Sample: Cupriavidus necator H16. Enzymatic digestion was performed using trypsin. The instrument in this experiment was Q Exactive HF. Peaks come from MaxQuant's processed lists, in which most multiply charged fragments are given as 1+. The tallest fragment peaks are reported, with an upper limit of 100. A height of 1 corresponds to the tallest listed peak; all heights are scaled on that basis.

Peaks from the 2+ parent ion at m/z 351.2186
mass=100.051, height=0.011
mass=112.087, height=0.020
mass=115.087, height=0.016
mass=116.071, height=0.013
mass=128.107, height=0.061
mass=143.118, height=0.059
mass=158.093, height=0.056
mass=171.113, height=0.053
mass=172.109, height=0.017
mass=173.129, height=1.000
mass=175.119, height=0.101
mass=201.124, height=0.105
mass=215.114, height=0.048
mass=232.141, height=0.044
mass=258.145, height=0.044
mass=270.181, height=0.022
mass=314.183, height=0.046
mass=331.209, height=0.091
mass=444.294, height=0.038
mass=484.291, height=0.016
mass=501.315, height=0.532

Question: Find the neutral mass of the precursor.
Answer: Take the m/z, subtract 1.00728, multiply what remains by 2, and you get 700.423 Da.

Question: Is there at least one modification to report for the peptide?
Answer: No, none to report.

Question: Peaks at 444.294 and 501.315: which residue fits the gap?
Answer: Gap: 57.021 | Match: glycine (G) | Residue mass: 57.021

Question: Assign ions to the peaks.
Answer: y1 175.119; y2 232.141; y3 331.209; y4 444.294; y5 501.315; b2 201.124; b3 258.145; y1-17 158.093; y2-17 215.114; y3-17 314.183; y5-17 484.291; a2 173.129; LG-28 internal 143.118; LG internal 171.113; GLV internal 270.181; Imm-R-17 112.087

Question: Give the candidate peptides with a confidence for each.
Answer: SLGLVGR
ID confidence: very high

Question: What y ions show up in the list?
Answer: y1, y2, y3, y4 and y5.